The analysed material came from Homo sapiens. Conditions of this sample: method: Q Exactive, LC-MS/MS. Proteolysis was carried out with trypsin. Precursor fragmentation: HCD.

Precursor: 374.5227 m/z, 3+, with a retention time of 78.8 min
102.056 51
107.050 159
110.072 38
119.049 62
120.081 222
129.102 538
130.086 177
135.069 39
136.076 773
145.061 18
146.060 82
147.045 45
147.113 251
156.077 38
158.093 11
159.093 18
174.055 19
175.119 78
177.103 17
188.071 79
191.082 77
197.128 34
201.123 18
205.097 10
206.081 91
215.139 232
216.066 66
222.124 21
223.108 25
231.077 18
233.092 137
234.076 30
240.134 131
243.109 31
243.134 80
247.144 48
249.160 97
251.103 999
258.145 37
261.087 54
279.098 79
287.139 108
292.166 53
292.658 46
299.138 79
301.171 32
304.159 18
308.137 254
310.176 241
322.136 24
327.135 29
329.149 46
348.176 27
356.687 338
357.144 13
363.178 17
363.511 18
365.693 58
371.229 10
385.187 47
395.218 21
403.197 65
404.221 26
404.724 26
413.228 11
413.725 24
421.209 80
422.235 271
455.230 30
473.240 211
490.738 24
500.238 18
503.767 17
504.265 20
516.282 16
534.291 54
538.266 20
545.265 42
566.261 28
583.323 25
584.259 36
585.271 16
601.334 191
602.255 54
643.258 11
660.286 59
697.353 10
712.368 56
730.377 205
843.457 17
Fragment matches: 147.113 = y1+, 310.176 = y2+, 473.240 = y3+, 601.334 = y4+, 301.171 = y4++, 730.377 = y5+, 365.693 = y5++, 843.457 = y6+, 422.235 = y6++, 503.767 = y7++, 279.098 = b2+, 129.102 = y1-H2O+, 130.086 = y1-NH3+, 292.166 = y2-H2O+, 455.230 = y3-H2O+, 583.323 = y4-H2O+, 292.658 = y4-NH3++, 712.368 = y5-H2O+, 356.687 = y5-H2O++, 413.228 = y6-H2O++, 413.725 = y6-NH3++, 261.087 = b2-H2O+, 251.103 = a2+, 215.139 = int LE-CO, 240.134 = int EK-H2O, 243.134 = int LE, 258.145 = int EK, 299.138 = int YY-CO, 327.135 = int YY, 371.229 = int LEK, 403.197 = int EKY-H2O, 421.209 = int EKY, 534.291 = int YLEK, 102.056 = E immonium, 136.076 = Y immonium, 504.265 = y7++ isotope
Match: DYLEKYYK
How sure: 99%
Could also be: -
Molecular formula: C54H76N10O16 | Matched intensity: 68% | Backbone bonds with an ion: 7 of 7 | Protein's organism: Homo sapiens | Measured neutral mass: 1120.546 Da | Residues whose order the peaks leave open: none